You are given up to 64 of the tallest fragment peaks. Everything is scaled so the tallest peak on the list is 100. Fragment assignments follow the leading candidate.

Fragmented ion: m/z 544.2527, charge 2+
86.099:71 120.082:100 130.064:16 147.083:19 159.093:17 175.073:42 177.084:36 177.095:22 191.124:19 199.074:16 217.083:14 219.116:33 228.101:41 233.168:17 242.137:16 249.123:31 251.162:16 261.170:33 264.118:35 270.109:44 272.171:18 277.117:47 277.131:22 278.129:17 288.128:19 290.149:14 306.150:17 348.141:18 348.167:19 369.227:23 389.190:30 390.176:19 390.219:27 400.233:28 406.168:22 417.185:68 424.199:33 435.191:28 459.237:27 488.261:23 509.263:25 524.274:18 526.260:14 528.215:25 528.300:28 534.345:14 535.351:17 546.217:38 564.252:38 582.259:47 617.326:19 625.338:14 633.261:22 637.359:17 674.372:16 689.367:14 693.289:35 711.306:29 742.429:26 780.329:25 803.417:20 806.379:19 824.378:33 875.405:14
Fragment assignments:
- 177.084: y2 +SA
- 264.118: y3 +S
- 524.274: y5 +FL
- 217.083: b2 +ES
- 435.191: b4 +AF
- 711.306: b6 +EF
- 824.378: b7 +L
- 199.074: b2-18
- 270.109: b3-18
- 417.185: b4-18
- 546.217: b5-18
- 693.289: b6-18
- 806.379: b7-18
- 86.099: imm L/I
- 120.082: imm F
Call: ESAFEFLSSA (99%)
Protein: Malate dehydrogenase, cytoplasmic (MDH1, P40925); Protein positions: 325-334; Protein's organism: Homo sapiens; Precursor neutral mass: 1086.491 Da; Order taken from the database: E1-S2, A3-F4, S9-A10

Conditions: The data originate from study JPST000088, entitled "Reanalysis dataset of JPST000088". Biological source: Homo sapiens. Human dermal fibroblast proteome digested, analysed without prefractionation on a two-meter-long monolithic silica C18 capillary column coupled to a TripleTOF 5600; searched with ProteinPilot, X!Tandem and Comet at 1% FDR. Enzyme used for proteolysis: trypsin. Instrument for these spectra: TripleTOF 5600.